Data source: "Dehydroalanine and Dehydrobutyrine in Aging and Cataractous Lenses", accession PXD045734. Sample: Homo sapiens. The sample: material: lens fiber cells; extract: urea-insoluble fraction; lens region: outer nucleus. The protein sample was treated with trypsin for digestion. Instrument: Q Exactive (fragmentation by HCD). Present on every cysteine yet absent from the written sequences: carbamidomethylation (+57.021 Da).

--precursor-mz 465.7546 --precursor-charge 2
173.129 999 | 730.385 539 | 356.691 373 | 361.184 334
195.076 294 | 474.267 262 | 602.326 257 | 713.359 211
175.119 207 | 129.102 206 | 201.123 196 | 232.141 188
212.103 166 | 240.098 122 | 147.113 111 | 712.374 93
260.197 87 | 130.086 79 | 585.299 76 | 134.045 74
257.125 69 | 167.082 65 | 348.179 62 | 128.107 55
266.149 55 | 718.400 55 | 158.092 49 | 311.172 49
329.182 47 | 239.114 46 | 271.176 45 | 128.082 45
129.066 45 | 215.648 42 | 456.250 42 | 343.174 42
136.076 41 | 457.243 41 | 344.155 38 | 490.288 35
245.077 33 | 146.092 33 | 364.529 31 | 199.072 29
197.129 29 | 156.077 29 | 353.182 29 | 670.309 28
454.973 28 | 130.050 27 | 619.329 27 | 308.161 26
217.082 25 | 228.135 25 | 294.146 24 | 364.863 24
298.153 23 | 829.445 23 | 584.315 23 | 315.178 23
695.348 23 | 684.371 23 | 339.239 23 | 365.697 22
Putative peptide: TVQQLEGR, near certain
Chemical formula: C38H67N13O14
Calculated monoisotopic mass: 929.4930 Da
Precursor error: +1.7 ppm
Matched intensity: 64%
Bonds covered: 7 of 7
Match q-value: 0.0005
Protein: Fatty acid-binding protein 5 (FABP5, Q01469)
Position in protein: 3-10
Identified fragments:
mz,ion
158.09,y1-NH3
173.13,a2
175.12,y1
201.12,b2
228.14,internal-VQ
232.14,y2
257.13,internal-QQ
311.17,b3-H2O
329.18,b3
343.17,y3-H2O
344.16,y3-NH3
356.69,y6-H2O^2+
361.18,y3
365.70,y6^2+
457.24,b4
474.27,y4
584.32,y5-H2O
585.30,y5-NH3
602.33,y5
712.37,y6-H2O
713.36,y6-NH3
730.39,y6
829.45,y7